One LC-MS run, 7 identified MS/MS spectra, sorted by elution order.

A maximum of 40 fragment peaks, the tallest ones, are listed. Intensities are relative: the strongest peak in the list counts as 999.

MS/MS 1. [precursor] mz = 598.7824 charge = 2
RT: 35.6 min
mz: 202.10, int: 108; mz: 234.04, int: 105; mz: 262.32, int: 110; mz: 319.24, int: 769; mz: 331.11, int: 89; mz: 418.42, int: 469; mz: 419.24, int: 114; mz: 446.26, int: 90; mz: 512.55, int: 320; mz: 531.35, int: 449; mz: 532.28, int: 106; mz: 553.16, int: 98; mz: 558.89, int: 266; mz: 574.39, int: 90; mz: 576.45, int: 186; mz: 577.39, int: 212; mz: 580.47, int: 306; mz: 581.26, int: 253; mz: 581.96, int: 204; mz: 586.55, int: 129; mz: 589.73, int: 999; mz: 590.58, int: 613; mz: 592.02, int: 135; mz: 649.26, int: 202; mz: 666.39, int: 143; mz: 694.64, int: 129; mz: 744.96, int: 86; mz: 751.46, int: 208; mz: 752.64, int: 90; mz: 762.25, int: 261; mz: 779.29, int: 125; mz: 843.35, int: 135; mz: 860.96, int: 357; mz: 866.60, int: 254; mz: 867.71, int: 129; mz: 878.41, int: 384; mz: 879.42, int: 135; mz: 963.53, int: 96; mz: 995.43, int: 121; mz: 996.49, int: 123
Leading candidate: SNEDGYLVGSR
Conf.: 99%
Chemical formula: C49H77N15O20 | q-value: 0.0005 | Stretches of unproven order: S1-N2, S10-R11
Identified fragments:
| m/z | ion |
|---|---|
| 589.73 | precursor-H2O 2+ |
| 319.24 | y3 |
| 418.42 | y4 |
| 531.35 | y5 |
| 878.41 | b8 |
| 762.25 | b7-NH3 |
| 866.60 | y8 |
| 751.46 | y7 |
| 649.26 | b6-NH3 |
| 666.39 | b6 |
| 879.42 | b8 M+1 |
| 867.71 | y8 M+1 |
| 694.64 | y6 |
| 779.29 | b7 |
| 995.43 | y9 |
| 419.24 | y4 M+1 |
| 262.32 | y2 |
| 202.10 | b2 |
| 532.28 | y5 M+1 |
| 752.64 | y7 M+1 |
| 446.26 | b4 |
| 331.11 | b3 |

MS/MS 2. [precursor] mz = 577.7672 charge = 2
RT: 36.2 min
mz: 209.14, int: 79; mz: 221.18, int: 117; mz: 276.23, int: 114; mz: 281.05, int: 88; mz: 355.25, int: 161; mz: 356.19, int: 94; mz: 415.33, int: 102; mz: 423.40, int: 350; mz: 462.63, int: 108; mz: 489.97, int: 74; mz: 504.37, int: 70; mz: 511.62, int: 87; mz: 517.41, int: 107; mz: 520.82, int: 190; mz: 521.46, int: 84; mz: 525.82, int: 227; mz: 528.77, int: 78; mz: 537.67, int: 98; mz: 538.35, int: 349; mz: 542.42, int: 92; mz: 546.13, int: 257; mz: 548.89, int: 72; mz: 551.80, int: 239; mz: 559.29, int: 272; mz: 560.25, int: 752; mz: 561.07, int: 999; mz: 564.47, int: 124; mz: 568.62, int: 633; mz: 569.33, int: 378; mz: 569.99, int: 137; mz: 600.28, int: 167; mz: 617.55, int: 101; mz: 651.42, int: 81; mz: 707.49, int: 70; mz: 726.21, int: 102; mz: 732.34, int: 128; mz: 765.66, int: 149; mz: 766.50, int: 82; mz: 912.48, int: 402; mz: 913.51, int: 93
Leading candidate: NQM[+15.9949]NLDFTR
Conf.: 99%
Chemical formula: C47H75N15O17S | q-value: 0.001 | Stretches of unproven order: M3-N4, T8-R9
Identified fragments:
| m/z | ion |
|---|---|
| 568.62 | precursor-H2O 2+ |
| 912.48 | y7 |
| 423.40 | y3 |
| 538.35 | y4 |
| 520.82 | y8 2+ |
| 600.28 | b5-NH3 |
| 732.34 | b6 |
| 276.23 | y2 |
| 913.51 | y7 M+1 |
| 651.42 | y5 |
| 504.37 | b4 |

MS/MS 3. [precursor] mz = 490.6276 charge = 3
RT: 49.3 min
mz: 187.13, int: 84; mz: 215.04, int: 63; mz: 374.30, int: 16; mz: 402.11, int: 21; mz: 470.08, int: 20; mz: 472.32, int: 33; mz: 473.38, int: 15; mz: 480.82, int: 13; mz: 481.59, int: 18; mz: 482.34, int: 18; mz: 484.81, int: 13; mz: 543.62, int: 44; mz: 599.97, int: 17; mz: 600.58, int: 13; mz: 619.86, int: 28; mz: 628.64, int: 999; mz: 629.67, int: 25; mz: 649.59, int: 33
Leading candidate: TLGLNKDQILGVAK
Conf.: 90%
Chemical formula: C65H116N18O20 | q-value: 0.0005 | Stretches of unproven order: T1-L2, G3-L4, N5-K14
Identified fragments:
| m/z | ion |
|---|---|
| 628.64 | y12 2+ |
| 187.13 | a2 |
| 215.04 | b2 |
| 543.62 | y10 2+ |

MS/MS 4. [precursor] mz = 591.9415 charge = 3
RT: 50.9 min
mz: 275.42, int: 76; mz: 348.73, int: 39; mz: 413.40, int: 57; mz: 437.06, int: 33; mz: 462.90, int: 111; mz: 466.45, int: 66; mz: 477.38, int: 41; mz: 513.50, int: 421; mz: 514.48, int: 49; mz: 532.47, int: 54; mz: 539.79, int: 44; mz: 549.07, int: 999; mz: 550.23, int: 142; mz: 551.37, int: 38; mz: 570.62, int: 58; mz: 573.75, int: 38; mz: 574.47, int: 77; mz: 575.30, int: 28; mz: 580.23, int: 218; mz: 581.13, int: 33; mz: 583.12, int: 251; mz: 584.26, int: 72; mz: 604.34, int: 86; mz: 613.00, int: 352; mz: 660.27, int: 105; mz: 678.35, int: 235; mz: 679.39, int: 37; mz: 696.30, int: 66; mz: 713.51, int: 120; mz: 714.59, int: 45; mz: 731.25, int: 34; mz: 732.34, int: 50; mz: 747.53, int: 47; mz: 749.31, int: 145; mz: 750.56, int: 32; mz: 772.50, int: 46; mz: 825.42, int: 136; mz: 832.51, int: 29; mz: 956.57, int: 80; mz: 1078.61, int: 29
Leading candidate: FDSSIGAATVEM[+15.9949]PYGGR
Conf.: 99%
Chemical formula: C76H116N20O27S | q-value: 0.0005 | Stretches of unproven order: F1-S4, G6-A7, M12-R17
Identified fragments:
| m/z | ion |
|---|---|
| 549.07 | y10 2+ or y5 |
| 513.50 | y9 2+ |
| 613.00 | y12 2+ |
| 678.35 | b7 |
| 749.31 | b8 |
| 825.42 | y7 |
| 462.90 | y8 2+ |
| 660.27 | b7-H2O or y13-H2O 2+ |
| 696.30 | y6 |
| 348.73 | y6 2+ |
| 679.39 | b7 M+1 |
| 437.06 | b4 |

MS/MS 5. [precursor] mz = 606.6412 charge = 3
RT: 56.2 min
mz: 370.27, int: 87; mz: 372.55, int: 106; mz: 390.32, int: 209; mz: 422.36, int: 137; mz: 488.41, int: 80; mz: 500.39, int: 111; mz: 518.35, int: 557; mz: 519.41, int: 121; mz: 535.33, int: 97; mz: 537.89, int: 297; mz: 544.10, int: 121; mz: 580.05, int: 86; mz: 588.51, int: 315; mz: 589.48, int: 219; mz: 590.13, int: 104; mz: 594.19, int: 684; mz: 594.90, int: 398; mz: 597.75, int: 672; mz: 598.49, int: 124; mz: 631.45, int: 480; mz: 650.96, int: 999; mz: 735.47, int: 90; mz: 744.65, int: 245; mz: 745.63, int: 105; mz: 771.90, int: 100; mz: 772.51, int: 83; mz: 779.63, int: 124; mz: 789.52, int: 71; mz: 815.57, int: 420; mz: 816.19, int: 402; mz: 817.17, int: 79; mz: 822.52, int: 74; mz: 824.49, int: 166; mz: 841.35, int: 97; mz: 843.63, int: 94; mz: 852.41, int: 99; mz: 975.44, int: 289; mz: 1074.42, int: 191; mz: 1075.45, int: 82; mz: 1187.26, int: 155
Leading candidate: AVADM[+15.9949]AEGDVVLLQNTR
Conf.: 90%
Chemical formula: C75H128N22O28S | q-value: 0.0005 | Stretches of unproven order: A1-V2, A3-V10
Identified fragments:
| m/z | ion |
|---|---|
| 650.96 | b13 2+ |
| 594.19 | b12 2+ |
| 518.35 | y4 |
| 631.45 | y5 |
| 815.57 | y15-H2O 2+ |
| 537.89 | b11 2+ |
| 975.44 | b10 |
| 744.65 | y6 |
| 390.32 | y3 |
| 1074.42 | b11 |
| 824.49 | y15 2+ |
| 422.36 | y7 2+ |
| 519.41 | y4 M+1 |
| 500.39 | y4-H2O |
| 745.63 | y6 M+1 |
| 771.90 | b15 2+ |
| 843.63 | y7 |
| 1075.45 | b11 M+1 |
| 488.41 | b10 2+ |
| 822.52 | b16 2+ |

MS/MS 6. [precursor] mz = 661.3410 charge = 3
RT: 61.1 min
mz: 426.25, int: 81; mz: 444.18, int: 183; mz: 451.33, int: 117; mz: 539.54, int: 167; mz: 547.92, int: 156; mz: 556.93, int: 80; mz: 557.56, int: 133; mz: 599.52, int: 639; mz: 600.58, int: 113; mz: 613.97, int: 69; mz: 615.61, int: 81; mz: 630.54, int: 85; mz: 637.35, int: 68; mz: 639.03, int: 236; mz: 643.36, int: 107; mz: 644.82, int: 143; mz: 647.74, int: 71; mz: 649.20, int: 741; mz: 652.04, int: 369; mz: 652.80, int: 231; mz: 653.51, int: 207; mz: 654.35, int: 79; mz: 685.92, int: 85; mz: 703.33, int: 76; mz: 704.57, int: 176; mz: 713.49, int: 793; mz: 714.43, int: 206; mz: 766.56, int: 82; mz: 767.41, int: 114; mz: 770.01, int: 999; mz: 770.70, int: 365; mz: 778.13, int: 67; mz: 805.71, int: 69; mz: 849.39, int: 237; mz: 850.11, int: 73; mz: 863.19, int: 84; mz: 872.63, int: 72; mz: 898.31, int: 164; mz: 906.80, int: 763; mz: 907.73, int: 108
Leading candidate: VADSALEVPNAHLVDFER
Conf.: 99%
Chemical formula: C87H136N24O29 | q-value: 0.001 | Stretches of unproven order: V1-A2, P9-D15, F16-R18
Identified fragments:
| m/z | ion |
|---|---|
| 770.01 | y13 2+ |
| 713.49 | y12 2+ |
| 906.80 | y16 2+ |
| 649.20 | y11 2+ |
| 599.52 | y10 2+ |
| 849.39 | y15 2+ |
| 444.18 | b5 |
| 557.56 | b6 |
| 451.33 | y3 |
| 767.41 | b8-H2O |
| 766.56 | b15 2+ |
| 426.25 | b5-H2O |
| 805.71 | y14 2+ |

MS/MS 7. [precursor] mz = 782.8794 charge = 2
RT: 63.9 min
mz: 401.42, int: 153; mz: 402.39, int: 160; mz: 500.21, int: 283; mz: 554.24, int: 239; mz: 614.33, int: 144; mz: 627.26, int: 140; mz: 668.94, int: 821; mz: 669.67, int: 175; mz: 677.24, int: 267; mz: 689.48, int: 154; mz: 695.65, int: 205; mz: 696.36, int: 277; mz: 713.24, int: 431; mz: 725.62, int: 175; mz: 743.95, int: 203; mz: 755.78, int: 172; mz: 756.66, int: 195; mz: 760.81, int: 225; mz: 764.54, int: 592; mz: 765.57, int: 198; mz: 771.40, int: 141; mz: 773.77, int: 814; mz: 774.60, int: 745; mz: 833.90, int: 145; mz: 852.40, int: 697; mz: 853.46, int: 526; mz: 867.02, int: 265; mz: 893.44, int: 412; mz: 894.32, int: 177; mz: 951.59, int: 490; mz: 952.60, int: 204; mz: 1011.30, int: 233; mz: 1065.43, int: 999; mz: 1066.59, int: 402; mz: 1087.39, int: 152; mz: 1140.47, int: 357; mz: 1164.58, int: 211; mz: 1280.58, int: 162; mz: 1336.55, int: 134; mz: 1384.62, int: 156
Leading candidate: DLGDVNVNAIEDYK
Conf.: 99%
Chemical formula: C67H105N17O26 | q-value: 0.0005 | Stretches of unproven order: G3-D4, N8-I10, D12-K14
Identified fragments:
| m/z | ion |
|---|---|
| 1065.43 | y9 |
| 668.94 | y12 2+ |
| 773.77 | precursor-H2O 2+ |
| 852.40 | y7 |
| 951.59 | y8 |
| 713.24 | b7 |
| 1066.59 | y9 M+1 |
| 1140.47 | b11 |
| 500.21 | b5 |
| 696.36 | b7-NH3 |
| 554.24 | y4 |
| 1011.30 | b10 |
| 1164.58 | y10 |
| 952.60 | y8 M+1 |
| 725.62 | y13 2+ |
| 614.33 | b6 |
| 1336.55 | y12 |

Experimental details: Digested with trypsin. MS2 fragmentation method: CID. Expect fragment mass errors of up to 0.5 m/z.